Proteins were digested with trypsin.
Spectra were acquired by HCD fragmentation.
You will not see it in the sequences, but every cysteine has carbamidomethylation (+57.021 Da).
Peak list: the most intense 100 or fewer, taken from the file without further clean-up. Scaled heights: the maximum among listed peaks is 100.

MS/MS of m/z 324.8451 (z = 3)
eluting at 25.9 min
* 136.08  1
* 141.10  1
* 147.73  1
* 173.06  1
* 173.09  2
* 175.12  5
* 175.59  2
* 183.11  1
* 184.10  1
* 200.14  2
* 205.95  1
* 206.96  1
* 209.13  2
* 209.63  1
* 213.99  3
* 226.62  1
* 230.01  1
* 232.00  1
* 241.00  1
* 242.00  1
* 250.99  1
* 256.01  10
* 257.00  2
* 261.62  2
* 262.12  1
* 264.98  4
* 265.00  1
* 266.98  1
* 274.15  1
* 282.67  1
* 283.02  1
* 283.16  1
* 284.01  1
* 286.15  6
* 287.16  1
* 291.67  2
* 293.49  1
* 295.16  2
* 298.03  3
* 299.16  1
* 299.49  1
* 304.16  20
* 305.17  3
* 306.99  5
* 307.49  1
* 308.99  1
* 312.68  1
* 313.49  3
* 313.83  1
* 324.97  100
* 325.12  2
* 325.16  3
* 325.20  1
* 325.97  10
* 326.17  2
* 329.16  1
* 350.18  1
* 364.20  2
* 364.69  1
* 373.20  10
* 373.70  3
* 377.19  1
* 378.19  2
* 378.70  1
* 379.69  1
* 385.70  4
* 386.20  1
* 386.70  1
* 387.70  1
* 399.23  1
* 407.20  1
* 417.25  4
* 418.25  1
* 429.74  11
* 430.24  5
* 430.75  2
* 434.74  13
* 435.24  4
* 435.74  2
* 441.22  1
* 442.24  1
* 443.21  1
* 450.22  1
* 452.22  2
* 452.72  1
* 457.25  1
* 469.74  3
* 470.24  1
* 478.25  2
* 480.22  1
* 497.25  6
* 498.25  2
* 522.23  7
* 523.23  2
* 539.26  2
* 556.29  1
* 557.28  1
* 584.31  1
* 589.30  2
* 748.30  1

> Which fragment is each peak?
304.16 [y2], 429.74 [y7++], 373.20 [y6++], 286.15 [y2-H2O], 430.24 [y7++ 13C], 175.12 [y1], 417.25 [y3], 373.70 [y6++ 13C], 305.17 [y2 13C], 200.14 [a2], 430.75 [y7++ 13C2], 364.20 [y6-H2O++], 209.13 [y3++], 539.26 [b5-NH3], 589.30 [y5], 364.69 [y6-NH3++], 556.29 [b5], 418.25 [y3 13C], 329.16 [internal-RGD], 209.63 [y3++ 13C], 287.16 [y2-H2O 13C], 399.23 [y3-H2O]

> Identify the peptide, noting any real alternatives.
NLRGDIER (high)

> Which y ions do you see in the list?
y1, y2, y3, y5, y6 and y7.

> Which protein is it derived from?
Conserved oligomeric Golgi complex subunit 6 (COG6, Q9Y2V7), residues 74 to 81.

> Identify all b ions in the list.
b5.

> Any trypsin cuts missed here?
Yes, 1; the enzyme did not cut after R3.